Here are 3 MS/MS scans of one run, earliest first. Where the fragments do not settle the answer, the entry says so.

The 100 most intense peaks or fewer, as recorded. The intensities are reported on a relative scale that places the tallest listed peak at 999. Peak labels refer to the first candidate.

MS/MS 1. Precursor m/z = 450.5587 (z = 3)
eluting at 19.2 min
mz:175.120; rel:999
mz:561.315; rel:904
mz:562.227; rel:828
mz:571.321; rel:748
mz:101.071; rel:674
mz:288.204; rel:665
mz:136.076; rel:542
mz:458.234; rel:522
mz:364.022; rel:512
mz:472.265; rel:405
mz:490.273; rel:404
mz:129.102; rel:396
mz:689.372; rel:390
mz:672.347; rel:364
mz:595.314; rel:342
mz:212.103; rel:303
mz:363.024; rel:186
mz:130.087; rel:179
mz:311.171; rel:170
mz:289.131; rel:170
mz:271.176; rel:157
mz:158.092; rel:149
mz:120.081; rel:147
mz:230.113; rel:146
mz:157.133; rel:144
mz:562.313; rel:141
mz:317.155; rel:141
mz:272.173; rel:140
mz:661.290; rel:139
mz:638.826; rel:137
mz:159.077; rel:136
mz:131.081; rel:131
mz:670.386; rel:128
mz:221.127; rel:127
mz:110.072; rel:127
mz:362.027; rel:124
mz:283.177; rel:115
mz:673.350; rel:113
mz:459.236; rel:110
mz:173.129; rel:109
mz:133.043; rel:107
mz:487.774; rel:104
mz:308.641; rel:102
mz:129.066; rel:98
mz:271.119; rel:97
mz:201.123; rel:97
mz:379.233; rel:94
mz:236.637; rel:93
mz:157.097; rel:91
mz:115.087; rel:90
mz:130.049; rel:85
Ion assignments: 175.12: y1, 288.20: y2, 490.27: y3, 561.32: y4, 689.37: y5, 595.31: y10^2+, 289.13: b2, 562.23: b5, 661.29: b6, 158.09: y1-NH3, 271.18: y2-NH3, 472.27: y3-H2O, 672.35: y5-NH3, 271.12: b2-H2O, 133.04: a1, 131.08: internal GT-CO, 159.08: internal GT, 101.07: imm(Q), 562.31: y4 iso1, 673.35: y5-NH3 iso1
Candidate: C(+57.02)KGTDVQAW(+15.99)IR - 90%
Chemical formula: C57H92N18O18S
Mass error: -1.1 ppm
Cleavages seen: 8 of 10
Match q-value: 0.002

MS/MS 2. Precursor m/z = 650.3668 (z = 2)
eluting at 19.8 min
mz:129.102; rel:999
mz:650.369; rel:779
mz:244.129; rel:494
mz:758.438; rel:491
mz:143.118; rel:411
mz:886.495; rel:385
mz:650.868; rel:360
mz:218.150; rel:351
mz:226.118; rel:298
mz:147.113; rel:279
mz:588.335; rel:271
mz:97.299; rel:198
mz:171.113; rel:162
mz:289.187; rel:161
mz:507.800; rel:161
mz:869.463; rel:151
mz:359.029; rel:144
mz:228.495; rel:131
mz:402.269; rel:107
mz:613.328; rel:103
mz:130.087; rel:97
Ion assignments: 147.11: y1, 218.15: y2, 289.19: y3, 402.27: y4, 588.34: y6, 758.44: y8, 886.50: y9, 507.80: y10^2+, 171.11: b2, 613.33: b6, 129.10: y1-H2O, 130.09: y1-NH3, 869.46: y9-NH3, 143.12: a2, 650.37: precursor^2+, 244.13: internal DK, 650.87: precursor^2+ iso1
Candidate: GIDKQAVGEIAAK - 99%
Chemical formula: C56H98N16O19
Mass error: -0.3 ppm
Cleavages seen: 10 of 12
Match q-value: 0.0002
Specificity: one end was not made by the enzyme

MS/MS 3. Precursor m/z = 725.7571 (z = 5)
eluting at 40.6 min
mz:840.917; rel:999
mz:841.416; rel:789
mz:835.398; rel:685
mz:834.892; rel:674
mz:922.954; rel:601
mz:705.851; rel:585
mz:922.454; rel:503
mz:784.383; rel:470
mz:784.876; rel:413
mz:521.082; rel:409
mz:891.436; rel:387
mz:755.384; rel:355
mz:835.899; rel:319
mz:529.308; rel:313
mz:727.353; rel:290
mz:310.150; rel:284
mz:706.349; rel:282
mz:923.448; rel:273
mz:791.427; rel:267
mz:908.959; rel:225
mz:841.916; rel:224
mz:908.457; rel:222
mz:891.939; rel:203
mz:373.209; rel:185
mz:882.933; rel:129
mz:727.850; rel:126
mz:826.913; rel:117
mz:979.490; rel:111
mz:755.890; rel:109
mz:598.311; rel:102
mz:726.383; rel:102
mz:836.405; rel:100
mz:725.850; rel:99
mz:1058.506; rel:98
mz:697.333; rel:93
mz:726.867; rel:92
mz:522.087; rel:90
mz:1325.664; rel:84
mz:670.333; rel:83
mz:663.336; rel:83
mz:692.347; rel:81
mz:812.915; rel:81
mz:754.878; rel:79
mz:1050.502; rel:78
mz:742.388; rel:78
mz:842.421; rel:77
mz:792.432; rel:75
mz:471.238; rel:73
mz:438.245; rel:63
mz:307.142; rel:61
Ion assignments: 373.21: y3, 529.31: y4, 598.31: y9^2+, 834.89: y13^2+, 891.44: y14^2+, 1058.51: y18^2+, 310.15: b3, 438.25: b4, 670.33: b12^2+, 705.85: b13^2+, 755.38: b14^2+, 840.92: b17^2+, 922.45: b18^2+, 882.93: y14-NH3^2+, 697.33: b13-NH3^2+, 706.35: b13^2+ iso1, 755.89: b14^2+ iso1, 835.40: y13^2+ iso1, 835.90: y13^2+ iso2, 836.41: y13^2+ iso3, 841.42: b17^2+ iso1, 841.92: b17^2+ iso2, 842.42: b17^2+ iso3, 891.94: y14^2+ iso1, 922.95: b18^2+ iso1, 923.45: b18^2+ iso2
Candidate: TAHKN(+0.98)GTTLREEAVGGGYLTNEEFEQYVRPEK - 75%

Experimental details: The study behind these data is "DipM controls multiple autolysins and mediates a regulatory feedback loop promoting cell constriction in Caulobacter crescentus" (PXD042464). Biological source: Caulobacter vibrioides. Formaldehyde-crosslinked cells grown in M2G with xylose were lysed (French press, Triton X-100), anti-FLAG magnetic bead pull-down, on-bead trypsin digestion, C18 cleanup, LC-MS/MS on Q Exactive Plus. Digested with trypsin. The fragmentation method was HCD, and the measurements were made on Q Exactive Plus.